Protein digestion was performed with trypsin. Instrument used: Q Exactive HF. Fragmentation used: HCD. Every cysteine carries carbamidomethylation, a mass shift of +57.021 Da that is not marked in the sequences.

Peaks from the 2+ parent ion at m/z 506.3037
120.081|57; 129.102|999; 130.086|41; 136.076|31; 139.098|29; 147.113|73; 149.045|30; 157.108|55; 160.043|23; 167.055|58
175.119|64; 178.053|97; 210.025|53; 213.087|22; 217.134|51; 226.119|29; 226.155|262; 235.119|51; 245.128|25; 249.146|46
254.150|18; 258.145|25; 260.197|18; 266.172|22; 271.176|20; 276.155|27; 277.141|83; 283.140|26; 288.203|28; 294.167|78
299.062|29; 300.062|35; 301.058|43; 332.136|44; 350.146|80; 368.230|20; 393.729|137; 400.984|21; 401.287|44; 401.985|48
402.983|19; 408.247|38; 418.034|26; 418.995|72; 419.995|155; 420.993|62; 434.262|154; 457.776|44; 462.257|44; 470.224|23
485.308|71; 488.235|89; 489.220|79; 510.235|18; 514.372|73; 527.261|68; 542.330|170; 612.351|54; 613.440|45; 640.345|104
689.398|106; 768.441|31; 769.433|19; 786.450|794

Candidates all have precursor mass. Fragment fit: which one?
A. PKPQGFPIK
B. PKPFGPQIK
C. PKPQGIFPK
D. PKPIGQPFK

B, which is PKPFGPQIK.

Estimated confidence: very strong
Peak labels:
129.102,y1-18
786.450,y7
226.155,b2
542.330,y5
393.729,y7^2
689.398,y6
640.345,int. PFGPQI
147.113,y1
485.308,y4
527.261,int. PFGPQ
120.081,Imm-F
457.776,y8^2
130.086,y1-17
283.140,int. GPQ
260.197,y2